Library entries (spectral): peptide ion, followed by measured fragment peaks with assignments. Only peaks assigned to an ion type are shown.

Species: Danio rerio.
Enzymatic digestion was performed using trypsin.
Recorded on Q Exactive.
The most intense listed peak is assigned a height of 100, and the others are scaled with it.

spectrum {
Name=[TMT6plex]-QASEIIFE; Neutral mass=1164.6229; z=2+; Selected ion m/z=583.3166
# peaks
102.056 = 6 imm E
120.081 = 92 imm F
148.061 = 11 y1
230.170 = 56 whole tag
295.129 = 13 y2
330.234 = 3 a1
358.230 = 17 b1
429.266 = 9 b2
498.290 = 3 b3-H2O
516.299 = 14 b3
617.346 = 20 a4
627.329 = 9 b4-H2O
645.340 = 100 b4
730.431 = 13 a5
758.424 = 29 b5
871.505 = 3 b6
}
Estimated confidence: 0.99